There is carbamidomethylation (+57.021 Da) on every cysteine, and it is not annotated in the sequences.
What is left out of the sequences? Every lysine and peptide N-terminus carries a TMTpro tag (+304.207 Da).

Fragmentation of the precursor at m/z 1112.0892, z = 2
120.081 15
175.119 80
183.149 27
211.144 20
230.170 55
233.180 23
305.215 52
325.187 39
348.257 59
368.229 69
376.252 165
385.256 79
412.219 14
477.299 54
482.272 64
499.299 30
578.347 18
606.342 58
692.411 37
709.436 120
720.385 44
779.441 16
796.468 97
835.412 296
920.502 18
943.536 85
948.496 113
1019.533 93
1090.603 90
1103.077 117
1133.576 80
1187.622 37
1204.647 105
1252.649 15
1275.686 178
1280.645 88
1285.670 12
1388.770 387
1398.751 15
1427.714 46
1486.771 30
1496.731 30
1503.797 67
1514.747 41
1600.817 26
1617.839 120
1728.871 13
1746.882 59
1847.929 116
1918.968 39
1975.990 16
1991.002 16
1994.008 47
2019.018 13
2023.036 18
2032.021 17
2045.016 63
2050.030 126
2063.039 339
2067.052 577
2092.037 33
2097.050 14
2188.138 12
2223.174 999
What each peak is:
175.12 y1 +R
385.26 y3 +PI
499.30 y4 +N
709.44 y6 +PL
796.47 y7 +S
943.54 y8 +F
1090.60 y9 +F
1204.65 y10 +N
1275.69 y11 +A
1388.77 y12 +I
1503.80 y13 +D
1617.84 y14 +N
1746.88 y15 +E
1847.93 y16 +T
376.25 b1 +A
477.30 b2 +T
606.34 b3 +E
720.39 b4 +N
835.41 b5 +D
948.50 b6 +I
1019.53 b7 +A
1133.58 b8 +N
1280.65 b9 +F
1427.71 b10 +F
1514.75 b11 +S
368.23 y3-NH3
482.27 y4-NH3
692.41 y6-NH3
779.44 y7-NH3
1187.62 y10-NH3
1486.77 y13-NH3
1600.82 y14-NH3
1728.87 y15-H2O
1496.73 b11-H2O
1918.97 b15-NH3
2032.02 b16-NH3
348.26 a1
578.35 a3
920.50 a6
1252.65 a9
1103.08 p-H2O^2
2223.17 p
183.15 int(PL-CO)
211.14 int(PL)
325.19 int(PLN)
412.22 int(SPLN)
120.08 F immonium
305.22 tag ion
Plausible peptides: {"ATENDIANFFSPLNPIR": "99%"}
Precursor error: -0.8 ppm; Explained intensity: 76%; Precursor neutral mass: 2222.164 Da; Stretches of unproven order: P12-L13, P15-I16

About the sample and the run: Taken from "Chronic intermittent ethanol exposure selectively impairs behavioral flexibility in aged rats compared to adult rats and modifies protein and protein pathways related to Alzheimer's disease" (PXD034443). The sample is from Rattus norvegicus. Conditions of this sample: material: hippocampus; time: young adult (8 weeks old at start); tmt mix: ethanol gavage and water gavage rats; fraction: 10. Digestion protease: trypsin. The instrument used was Q Exactive HF.